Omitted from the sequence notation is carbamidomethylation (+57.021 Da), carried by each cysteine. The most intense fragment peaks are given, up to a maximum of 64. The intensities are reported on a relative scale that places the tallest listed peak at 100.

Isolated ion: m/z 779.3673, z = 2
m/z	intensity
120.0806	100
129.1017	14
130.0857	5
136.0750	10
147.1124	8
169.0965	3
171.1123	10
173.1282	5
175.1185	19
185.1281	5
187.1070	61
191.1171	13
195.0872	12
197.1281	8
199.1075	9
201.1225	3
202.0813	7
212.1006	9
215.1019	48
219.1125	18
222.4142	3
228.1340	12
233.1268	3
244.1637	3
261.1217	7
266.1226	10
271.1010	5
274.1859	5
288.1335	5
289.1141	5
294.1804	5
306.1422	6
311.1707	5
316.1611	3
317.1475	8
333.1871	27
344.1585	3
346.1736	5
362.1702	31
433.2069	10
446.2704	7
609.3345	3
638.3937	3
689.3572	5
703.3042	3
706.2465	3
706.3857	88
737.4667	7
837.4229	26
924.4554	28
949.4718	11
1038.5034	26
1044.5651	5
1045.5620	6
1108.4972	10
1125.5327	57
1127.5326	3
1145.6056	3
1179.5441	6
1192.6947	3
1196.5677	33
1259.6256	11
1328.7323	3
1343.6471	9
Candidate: DVFASNSMPYIGTR, firm, 99%
Formula: C68H104N18O22S
Cleavages seen: 11 of 13
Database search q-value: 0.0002
Protein's organism: Mus musculus
Peaks accounted for:
| m/z | ion |
|---|---|
| 120.0806 | F immonium |
| 136.0750 | Y immonium |
| 171.1123 | IG internal |
| 175.1185 | y1 |
| 187.1070 | a2 |
| 191.1171 | FA-CO internal |
| 202.0813 | SN internal |
| 215.1019 | b2 |
| 219.1125 | FA internal |
| 233.1268 | PY-CO internal |
| 261.1217 | PY internal |
| 271.1010 | SNS-H2O internal |
| 288.1335 | FAS-H2O internal |
| 289.1141 | SNS internal |
| 306.1422 | FAS internal |
| 316.1611 | y3-NH3 |
| 333.1871 | y3 |
| 344.1585 | b3-H2O |
| 362.1702 | b3 |
| 433.2069 | b4 |
| 446.2704 | y4 |
| 609.3345 | y5 |
| 689.3572 | y6-NH3 |
| 703.3042 | b7-H2O |
| 706.3857 | y6 |
| 837.4229 | y7 |
| 924.4554 | y8 |
| 1038.5034 | y9 |
| 1108.4972 | y10-NH3 |
| 1125.5327 | y10 |
| 1179.5441 | y11-NH3 |
| 1196.5677 | y11 |
| 1343.6471 | y12 |

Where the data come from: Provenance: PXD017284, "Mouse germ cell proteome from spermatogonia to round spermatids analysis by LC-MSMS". Taxonomy: Mus musculus. Proteomic profiling of mouse male germ cells isolated at nine sub-stages of spermatogenesis, from spermatogonia through meiosis to round spermatids. Each sample's peptides were split into five high-pH fractions and each fraction was analysed three times. Sample conditions: material: male germ cells; fraction: fraction 4. The enzyme used for digestion was trypsin. Instrument: Q Exactive HF; fragmentation: HCD.